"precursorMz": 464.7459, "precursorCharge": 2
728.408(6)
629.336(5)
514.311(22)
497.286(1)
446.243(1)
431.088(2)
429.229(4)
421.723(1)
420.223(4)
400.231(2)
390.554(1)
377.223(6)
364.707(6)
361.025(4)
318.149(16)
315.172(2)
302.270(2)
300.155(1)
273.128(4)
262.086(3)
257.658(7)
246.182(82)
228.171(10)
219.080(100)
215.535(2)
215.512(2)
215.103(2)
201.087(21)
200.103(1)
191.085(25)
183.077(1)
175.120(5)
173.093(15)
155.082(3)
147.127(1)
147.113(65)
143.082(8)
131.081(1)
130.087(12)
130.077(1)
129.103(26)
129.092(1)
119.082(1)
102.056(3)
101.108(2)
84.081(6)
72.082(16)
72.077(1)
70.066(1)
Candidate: AEVDPNKR
Probability: 99%
Chemical formula: C38H65N13O14
Precursor mass error: -0.2 ppm
Matched intensity: 25%
Cleavages seen: 5 of 7
From protein: 40S ribosomal protein S18 (Esi_0174_0006, D8LGL2)
Residues: 88-95
Observed mass: 927.477 Da
Order not fixed by the main ion series: P5-K7
Fragment ions: y1 175.120 | y4 514.311 | y4(2+) 257.658 | y5 629.336 | y5(2+) 315.172 | y6 728.408 | y6(2+) 364.707 | y7(2+) 429.229 | b2 201.087 | b3 300.155 | y3-17 400.231 | y4-17 497.286 | y7-18(2+) 420.223 | b2-18 183.077 | a2 173.093 | Imm-P 70.066 | Imm-V 72.082 | Imm-K-17 84.081 | Imm-K 101.108 | Imm-E 102.056

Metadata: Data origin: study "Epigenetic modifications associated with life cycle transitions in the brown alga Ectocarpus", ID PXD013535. The sample under study is from Ectocarpus siliculosus. Recorded for this sample: strain: Ec32; material: histones from isolated nuclei; extract: acid-extracted histones, SDS-PAGE gel band, protease digest. The proteins underwent trypsin digestion. Instrument = Q Exactive HF-X; fragmentation = HCD.